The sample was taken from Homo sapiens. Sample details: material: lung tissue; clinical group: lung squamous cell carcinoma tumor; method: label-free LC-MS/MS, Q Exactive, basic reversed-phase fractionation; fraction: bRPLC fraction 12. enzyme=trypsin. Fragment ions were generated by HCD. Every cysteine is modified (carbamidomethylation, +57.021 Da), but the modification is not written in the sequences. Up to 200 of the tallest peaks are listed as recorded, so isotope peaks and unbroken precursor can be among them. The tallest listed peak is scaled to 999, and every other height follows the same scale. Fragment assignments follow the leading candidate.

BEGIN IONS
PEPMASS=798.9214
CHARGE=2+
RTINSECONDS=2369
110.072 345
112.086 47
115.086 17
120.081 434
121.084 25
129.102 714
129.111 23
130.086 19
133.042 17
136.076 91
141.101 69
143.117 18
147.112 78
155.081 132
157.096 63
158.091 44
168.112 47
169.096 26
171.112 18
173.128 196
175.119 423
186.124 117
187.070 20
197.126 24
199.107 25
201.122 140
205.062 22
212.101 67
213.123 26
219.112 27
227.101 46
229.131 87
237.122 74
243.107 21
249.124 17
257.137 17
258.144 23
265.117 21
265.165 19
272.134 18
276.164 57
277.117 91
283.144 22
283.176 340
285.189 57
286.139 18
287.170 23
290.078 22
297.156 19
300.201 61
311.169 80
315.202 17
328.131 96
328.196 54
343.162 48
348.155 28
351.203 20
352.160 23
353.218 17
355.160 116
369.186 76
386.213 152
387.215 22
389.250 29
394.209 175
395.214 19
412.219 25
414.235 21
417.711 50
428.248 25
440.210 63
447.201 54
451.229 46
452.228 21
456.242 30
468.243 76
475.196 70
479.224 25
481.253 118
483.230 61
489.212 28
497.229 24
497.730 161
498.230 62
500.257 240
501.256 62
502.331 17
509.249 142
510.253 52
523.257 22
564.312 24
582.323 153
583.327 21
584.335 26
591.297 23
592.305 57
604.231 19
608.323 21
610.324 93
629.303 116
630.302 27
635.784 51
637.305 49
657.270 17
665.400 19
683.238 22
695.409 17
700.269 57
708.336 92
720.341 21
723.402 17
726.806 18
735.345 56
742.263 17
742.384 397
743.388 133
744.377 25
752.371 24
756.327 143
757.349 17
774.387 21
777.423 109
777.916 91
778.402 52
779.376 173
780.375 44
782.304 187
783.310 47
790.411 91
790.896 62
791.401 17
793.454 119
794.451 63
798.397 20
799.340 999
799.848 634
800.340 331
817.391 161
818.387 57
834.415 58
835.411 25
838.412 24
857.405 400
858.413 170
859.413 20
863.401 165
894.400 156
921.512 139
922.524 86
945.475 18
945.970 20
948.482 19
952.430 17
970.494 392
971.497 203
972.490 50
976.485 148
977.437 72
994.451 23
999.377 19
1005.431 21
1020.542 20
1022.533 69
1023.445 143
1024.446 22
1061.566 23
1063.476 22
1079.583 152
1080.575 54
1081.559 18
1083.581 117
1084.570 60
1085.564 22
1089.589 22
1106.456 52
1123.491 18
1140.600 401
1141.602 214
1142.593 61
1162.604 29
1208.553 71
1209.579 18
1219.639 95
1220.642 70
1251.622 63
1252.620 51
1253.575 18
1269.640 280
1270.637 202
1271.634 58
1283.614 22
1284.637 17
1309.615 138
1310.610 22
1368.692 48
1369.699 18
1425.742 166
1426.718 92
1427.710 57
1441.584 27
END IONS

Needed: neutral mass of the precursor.
Applying (m/z − 1.00728) × 2 yields 1595.828 Da.

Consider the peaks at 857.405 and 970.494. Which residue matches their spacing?
A residue mass of 113.084, that of leucine or isoleucine (L/I), matches the observed gap of 113.089.

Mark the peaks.
175.119  y(1)
386.213  y(3)
500.257  y(4)
629.303  y(5)
742.384  y(6)
857.405  y(7)
970.494  y(8)
1083.581  y(9)
1140.600  y(10)
1269.640  y(11)
1368.692  y(12)
1425.742  y(13)
229.131  b(2)
328.196  b(3)
158.091  y(1)-NH3
272.134  y(2)-NH3
369.186  y(3)-NH3
483.230  y(4)-NH3
1251.622  y(11)-H2O
212.101  b(2)-NH3
311.169  b(3)-NH3
440.210  b(4)-NH3
497.229  b(5)-NH3
610.324  b(6)-NH3
723.402  b(7)-NH3
1079.583  b(10)-H2O
300.201  a(3)
790.411  parent-NH3++
286.139  int GVE
343.162  int GVEG
112.086  imm. R-NH3
387.215  y(3) isotope
501.256  y(4) isotope
630.302  y(5) isotope
743.388  y(6) isotope
858.413  y(7) isotope
859.413  y(7) 2nd isotope
971.497  y(8) isotope
1141.602  y(10) isotope
1252.620  y(11)-H2O isotope
1270.637  y(11) isotope
1271.634  y(11) 2nd isotope
1369.699  y(12) isotope

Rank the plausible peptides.
[Carbamyl]-KGVEGLIDIENPNR
Reliability: 99%

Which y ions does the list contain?
y1, y3, y4, y5, y6, y7, y8, y9, y10, y11, y12 and y13.

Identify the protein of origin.
28 kDa heat- and acid-stable phosphoprotein (PDAP1, Q13442), residues 75 to 88.

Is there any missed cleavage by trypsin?
The count is 1, after K1.